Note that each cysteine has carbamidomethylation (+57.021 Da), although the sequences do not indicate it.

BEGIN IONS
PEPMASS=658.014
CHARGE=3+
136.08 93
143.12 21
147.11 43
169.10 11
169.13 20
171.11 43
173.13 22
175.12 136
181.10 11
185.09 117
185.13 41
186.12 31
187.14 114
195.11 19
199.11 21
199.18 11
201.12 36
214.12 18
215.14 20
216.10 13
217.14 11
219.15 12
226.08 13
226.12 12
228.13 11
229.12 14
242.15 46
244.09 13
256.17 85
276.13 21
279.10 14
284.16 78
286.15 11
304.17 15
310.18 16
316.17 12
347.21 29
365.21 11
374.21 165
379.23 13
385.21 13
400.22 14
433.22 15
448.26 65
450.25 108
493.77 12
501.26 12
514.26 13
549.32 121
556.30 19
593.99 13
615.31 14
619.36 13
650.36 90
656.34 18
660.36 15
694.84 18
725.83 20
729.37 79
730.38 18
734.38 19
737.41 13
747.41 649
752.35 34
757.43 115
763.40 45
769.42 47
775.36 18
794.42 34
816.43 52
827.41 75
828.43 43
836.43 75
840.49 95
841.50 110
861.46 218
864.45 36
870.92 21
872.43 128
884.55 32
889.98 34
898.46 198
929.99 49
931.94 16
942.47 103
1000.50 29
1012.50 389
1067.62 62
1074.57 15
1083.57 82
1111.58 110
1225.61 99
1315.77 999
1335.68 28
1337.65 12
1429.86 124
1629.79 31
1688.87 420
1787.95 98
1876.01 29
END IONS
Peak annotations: y1 +R at 175.12 | y3 +FQ at 450.25 | y4 +V at 549.32 | y5 +T at 650.36 | y6 +P at 747.41 | y6++ at 374.21 | y7 +N at 861.46 | y9 +NV at 1074.57 | y13++ at 794.42 | y14 +T at 1688.87 | y15 +V at 1787.95 | y16++ +A at 929.99 | b2 +[Acetyl]-AA at 185.09 | b3 +V at 284.16 | b4 +T at 385.21 | b6 +DR at 656.34 | b7 +L at 769.42 | b8 +E at 898.46 | b9 +N at 1012.50 | b10 +V at 1111.58 | b11 +N at 1225.61 | y2-NH3 at 286.15 | y3-NH3 at 433.22 | y6-NH3 at 730.38 | y14-NH3++ at 836.43 | a3 at 256.17 | int. AV-CO at 143.12 | int. AV at 171.11 | int. VT-CO at 173.13 | int. PT-H2O at 181.10 | int. NV-CO at 186.12 | int. PT at 199.11 | int. VT at 201.12 | int. NV at 214.12 | int. EN-CO at 216.10 | int. EN-H2O at 226.08 | int. EN at 244.09 | int. FQ at 276.13 | int. DRLE at 514.26
Peptide: [Acetyl]-AAVTDRLENVNPTVFQR
ID confidence: 99%
Formula: C85H138N26O28; Protein: MIP18 family-like domain-containing protein (NEMVEDRAFT_v1g180659, A7RPY9); Observed mass: 1971.020 Da

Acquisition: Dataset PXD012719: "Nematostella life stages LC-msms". Sample species: Nematostella vectensis. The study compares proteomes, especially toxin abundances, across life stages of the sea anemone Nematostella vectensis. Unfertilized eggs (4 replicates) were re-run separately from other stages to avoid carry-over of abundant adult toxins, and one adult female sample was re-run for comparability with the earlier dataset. Cleaved with trypsin. The mass spectrometer used for acquisition was Q Exactive. Note that fragments of known charge are reported as if singly charged.